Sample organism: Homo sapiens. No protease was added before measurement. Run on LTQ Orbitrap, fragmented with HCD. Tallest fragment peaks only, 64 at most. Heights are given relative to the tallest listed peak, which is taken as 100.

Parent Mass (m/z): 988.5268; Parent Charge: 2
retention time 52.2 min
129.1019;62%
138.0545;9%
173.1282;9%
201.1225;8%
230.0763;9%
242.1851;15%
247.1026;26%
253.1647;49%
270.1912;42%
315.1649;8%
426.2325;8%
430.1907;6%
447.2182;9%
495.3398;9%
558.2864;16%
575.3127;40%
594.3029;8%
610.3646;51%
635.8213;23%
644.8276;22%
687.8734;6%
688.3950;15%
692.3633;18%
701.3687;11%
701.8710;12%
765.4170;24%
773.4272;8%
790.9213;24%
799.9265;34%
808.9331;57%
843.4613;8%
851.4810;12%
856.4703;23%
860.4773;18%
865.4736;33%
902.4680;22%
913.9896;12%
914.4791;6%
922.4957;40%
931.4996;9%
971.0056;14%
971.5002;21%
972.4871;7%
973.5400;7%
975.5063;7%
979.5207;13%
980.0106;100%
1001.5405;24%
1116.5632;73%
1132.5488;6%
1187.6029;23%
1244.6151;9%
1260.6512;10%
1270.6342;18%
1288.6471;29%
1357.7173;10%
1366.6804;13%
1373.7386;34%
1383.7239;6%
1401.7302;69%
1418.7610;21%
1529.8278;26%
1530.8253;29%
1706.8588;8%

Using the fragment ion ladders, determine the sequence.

The precursor m/z of 988.5268 at charge 2+ translates to a neutral mass of 1975.039 Da.

The y ladder begins at 19.018 (water plus a proton) and is read from the C-terminus:
y2 247.1026: +228.0848 = a gap that may be M + P, or N + N (this step gives no order)
y4 447.2182: +200.1156 = a gap that may be L/I + S, or T + V (this step gives no order)
y5 575.3127: +128.0945 = K
y6 688.3950: +113.0823 = L/I
y8 860.4773: +172.0823 = a gap that may be A + T (this step gives no order)
y9 975.5063: +115.0290 = D
y? 1366.6804: +391.1741 = a gap that this step does not resolve
y? 1706.8588: +340.1784 = a gap that this step does not resolve
Difference between MH+ and the last y ion: 269.19 = a gap that may be L/I + R (this step gives no order)

Series: b; read from: N-terminus; start: a proton (1.007):
b2 270.1912: +269.1839 = a gap that may be L/I + R (this step gives no order)
b4 495.3398: +225.1486 = a gap that may be K + P (this step gives no order)
b5 610.3646: +115.0248 = D
b6 773.4272: +163.0626 = Y
b7 902.4680: +129.0408 = E
b8 1001.5405: +99.0725 = V
b9 1116.5632: +115.0227 = D
b10 1187.6029: +71.0397 = A
b11 1288.6471: +101.0442 = T
b12 1401.7302: +113.0831 = L/I
b13 1529.8278: +128.0976 = K

From these steps alone: (269.1839 Da)(225.1486 Da)DYEVDATLK(200.1156 Da)(228.0848 Da). Each L may be isoleucine.

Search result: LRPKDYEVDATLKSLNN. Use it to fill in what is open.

LR accounts for the 269.1839 gap (calc. 269.185).
PK accounts for the 225.1486 gap (calc. 225.148).
SL accounts for the 200.1156 gap (calc. 200.116).
NN accounts for the 228.0848 gap (calc. 228.086).
The whole peptide comes to 1975.037 Da, against 1975.039 measured.

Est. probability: 0.99
Peak identities: 173.13 = int. SL-CO | 201.12 = int. SL | 230.08 = y2-NH3 | 242.19 = int. LK | 247.10 = y2 | 253.16 = b2-NH3 | 270.19 = b2 | 315.16 = int. SLN | 430.19 = y4-NH3 | 447.22 = y4 | 495.34 = b4 | 558.29 = y5-NH3 | 575.31 = y5 | 594.30 = b10++ | 610.36 = b5 | 635.82 = b11-H2O++ | 644.83 = b11++ | 688.40 = y6 | 692.36 = b12-H2O++ | 701.37 = b12++ | 701.87 = b12++ iso1 | 765.42 = b13++ | 773.43 = b6 | 799.93 = b14-H2O++ | 808.93 = b14++ | 843.46 = y8-NH3 | 856.47 = b15-H2O++ | 860.48 = y8 | 865.47 = b15++ | 902.47 = b7 | 913.99 = b16-NH3++ | 922.50 = b16++ | 973.54 = a8 | 975.51 = y9 | 979.52 = precursor-H2O++ | 980.01 = precursor-NH3++ | 1001.54 = b8 | 1116.56 = b9 | 1187.60 = b10 | 1260.65 = a11 | 1270.63 = b11-H2O | 1288.65 = b11 | 1366.68 = y12 | 1373.74 = a12 | 1383.72 = b12-H2O | 1401.73 = b12 | 1529.83 = b13 | 1530.83 = b13 iso1 | 1706.86 = y15